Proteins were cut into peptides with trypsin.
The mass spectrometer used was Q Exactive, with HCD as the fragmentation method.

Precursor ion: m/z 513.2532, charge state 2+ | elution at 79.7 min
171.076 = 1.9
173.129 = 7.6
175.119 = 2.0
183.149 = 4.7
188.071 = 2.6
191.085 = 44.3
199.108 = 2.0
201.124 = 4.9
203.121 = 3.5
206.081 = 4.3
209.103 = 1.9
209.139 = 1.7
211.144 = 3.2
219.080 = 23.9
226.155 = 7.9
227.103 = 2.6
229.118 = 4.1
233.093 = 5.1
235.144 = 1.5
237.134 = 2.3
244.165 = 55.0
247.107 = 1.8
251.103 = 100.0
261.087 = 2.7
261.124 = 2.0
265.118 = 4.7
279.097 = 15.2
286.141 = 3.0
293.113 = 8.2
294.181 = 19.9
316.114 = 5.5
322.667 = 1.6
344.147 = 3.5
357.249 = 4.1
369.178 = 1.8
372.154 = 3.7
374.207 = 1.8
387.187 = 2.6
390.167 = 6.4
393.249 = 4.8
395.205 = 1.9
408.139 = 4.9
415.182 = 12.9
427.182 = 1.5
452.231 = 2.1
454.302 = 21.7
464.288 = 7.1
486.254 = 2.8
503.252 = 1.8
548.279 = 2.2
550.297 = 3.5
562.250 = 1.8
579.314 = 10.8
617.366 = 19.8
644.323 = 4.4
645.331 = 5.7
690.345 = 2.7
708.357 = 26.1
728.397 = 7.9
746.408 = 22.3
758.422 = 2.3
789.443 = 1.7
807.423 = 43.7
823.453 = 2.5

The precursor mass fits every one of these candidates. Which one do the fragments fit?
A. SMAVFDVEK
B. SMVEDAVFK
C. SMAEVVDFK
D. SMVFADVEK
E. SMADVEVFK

B, sequence SMVEDAVFK.

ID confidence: 0.99
Assignments: 294.181 y2 | 393.249 y3 | 464.288 y4 | 579.314 y5 | 708.357 y6 | 807.423 y7 | 219.080 b2 | 690.345 y6-H2O | 191.085 a2 | 286.141 int DAV | 316.114 int EDA | 344.147 int VED | 415.182 int VEDA
Another precursor seems to contribute: DYEYPLPK [z=2] - 244.165 y2 | 279.097 b2 | 357.249 y3 | 408.139 b3 | 454.302 y4 | 617.366 y5 | 746.408 y6